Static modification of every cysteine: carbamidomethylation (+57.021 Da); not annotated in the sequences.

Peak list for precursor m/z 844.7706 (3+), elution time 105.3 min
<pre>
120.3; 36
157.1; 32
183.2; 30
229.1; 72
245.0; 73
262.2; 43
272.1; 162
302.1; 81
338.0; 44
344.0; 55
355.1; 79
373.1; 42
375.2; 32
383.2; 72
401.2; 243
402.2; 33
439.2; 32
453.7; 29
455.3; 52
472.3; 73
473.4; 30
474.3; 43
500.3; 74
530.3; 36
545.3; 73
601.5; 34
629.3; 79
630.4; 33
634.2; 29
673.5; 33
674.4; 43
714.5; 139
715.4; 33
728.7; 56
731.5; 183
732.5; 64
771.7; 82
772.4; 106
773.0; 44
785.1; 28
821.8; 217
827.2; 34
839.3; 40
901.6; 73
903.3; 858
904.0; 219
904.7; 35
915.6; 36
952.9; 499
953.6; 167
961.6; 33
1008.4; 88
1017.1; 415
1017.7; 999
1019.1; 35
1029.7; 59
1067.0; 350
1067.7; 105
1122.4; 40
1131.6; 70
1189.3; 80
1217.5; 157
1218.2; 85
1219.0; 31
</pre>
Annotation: {"b2+": 157.1, "y2+": 262.2, "b3+": 272.1, "y3+": 375.2, "b4-H2O+": 383.2, "b4+": 401.2, "b4+ 13C": 402.2, "y4+": 474.3, "b5+": 500.3, "y5+": 545.3, "b6+": 629.3, "b6+ 13C": 630.4, "y6+": 674.4, "y13++": 714.5, "y7+": 731.5, "y7+ 13C": 732.5, "y14++": 772.4, "y15++": 821.8, "b16++": 901.6, "y16++": 903.3, "y9+": 915.6, "y17++": 952.9, "y18-H2O++ or y18-NH3++": 1008.4, "y18++": 1017.1, "y19++": 1067.0, "y22++": 1217.5}
Likeliest peptide: VGDEVEVYVDRIENALGEAVISR (confidence 0.99)
Chemical formula: C109H178N30O39; Calculated monoisotopic mass: 2531.2867 Da; Precursor mass error: +1.3 ppm; Intensity explained: 57%; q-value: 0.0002; Species: Methylorubrum extorquens; Precursor neutral mass: 2531.290 Da; Order taken from the database: R11-N14, A15-L16, S22-R23

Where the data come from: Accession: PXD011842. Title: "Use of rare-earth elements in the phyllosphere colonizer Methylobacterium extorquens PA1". The sample was obtained from Methylorubrum extorquens PA1. Sample conditions: strain: PA1; material: bacterial cells. The proteins underwent trypsin digestion. Setup: Orbitrap Fusion, HCD. Fragments were measured at unit resolution, so match them within 0.5 m/z.